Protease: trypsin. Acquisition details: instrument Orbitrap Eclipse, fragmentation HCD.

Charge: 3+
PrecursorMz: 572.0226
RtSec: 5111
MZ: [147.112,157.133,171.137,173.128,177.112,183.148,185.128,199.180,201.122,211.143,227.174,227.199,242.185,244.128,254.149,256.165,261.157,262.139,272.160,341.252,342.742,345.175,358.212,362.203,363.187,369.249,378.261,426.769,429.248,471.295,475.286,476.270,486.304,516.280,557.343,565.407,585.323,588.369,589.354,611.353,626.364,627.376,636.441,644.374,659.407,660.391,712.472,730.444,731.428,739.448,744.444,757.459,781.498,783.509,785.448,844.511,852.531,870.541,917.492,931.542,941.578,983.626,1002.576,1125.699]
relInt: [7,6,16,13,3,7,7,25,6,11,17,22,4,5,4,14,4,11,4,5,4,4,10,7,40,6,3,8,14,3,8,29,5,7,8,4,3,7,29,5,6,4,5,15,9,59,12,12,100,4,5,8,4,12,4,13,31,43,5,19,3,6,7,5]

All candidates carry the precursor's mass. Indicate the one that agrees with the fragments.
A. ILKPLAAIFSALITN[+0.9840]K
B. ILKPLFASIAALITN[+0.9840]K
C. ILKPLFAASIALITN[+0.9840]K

ILKPLFASIAALITN[+0.9840]K, choice B.

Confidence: almost certain
Peak assignments:
| m/z | ion |
|---|---|
| 147.11 | y1 |
| 157.13 | internal IA-CO |
| 173.13 | internal SI-CO |
| 183.15 | internal PL-CO |
| 185.13 | internal IA |
| 199.18 | a2 |
| 201.12 | internal SI |
| 211.14 | internal PL |
| 227.17 | b2 |
| 242.19 | internal LK |
| 244.13 | y2-H2O |
| 254.15 | internal ASI-H2O |
| 256.17 | internal IAA |
| 261.16 | internal LF |
| 262.14 | y2 |
| 272.16 | internal ASI |
| 345.18 | y3-H2O |
| 358.21 | internal PLF |
| 363.19 | y3 |
| 369.25 | internal IAAL |
| 426.77 | b8-H2O^2+ |
| 429.25 | internal PLFA |
| 476.27 | y4 |
| 486.30 | internal KPLF |
| 516.28 | internal PLFAS |
| 565.41 | b5 |
| 589.35 | y5 |
| 660.39 | y6 |
| 712.47 | b6 |
| 731.43 | y7 |
| 744.44 | y14^2+ |
| 783.51 | b7 |
| 844.51 | y8 |
| 852.53 | b8-H2O |
| 870.54 | b8 |
| 931.54 | y9 |
| 983.63 | b9 |
| 1002.58 | y10 |
| 1125.70 | b11 |